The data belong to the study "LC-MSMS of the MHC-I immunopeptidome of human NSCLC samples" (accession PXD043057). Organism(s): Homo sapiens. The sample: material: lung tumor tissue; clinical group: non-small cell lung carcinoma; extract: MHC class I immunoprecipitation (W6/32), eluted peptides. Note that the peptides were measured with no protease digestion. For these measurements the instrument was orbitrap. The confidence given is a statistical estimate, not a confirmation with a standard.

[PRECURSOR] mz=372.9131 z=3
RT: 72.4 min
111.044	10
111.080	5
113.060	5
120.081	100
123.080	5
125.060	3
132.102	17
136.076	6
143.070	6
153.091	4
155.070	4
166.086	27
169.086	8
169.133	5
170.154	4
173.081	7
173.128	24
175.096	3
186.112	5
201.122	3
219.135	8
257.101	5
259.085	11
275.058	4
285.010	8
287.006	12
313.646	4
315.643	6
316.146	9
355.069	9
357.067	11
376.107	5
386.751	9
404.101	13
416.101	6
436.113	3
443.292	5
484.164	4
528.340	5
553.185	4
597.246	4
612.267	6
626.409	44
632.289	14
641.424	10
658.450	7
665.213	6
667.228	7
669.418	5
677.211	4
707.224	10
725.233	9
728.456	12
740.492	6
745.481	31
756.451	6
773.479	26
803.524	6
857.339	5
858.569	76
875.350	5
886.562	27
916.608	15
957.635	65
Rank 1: SILRRFLVL [firm]
PTMs: none | Calculated mass: 1115.7179 Da | Precursor mass error: -0.4 ppm | Intensity explained: 47% | Bonds covered: 6 of 8 | From protein: MAP/microtubule affinity-regulating kinase 4 (MARK4, Q96L34) | Location: 285-293 | Organism: Homo sapiens | Measured neutral mass: 1115.717 Da | Order not fixed by the main ion series: S1-I2
Ions assigned: 132.102 [y1]; 803.524 [y6]; 916.608 [y7]; 201.122 [b2]; 626.409 [b5]; 773.479 [b6]; 886.562 [b7]; 756.451 [b6-17]; 173.128 [a2]; 745.481 [a6]; 858.569 [a7]; 120.081 [F immonium]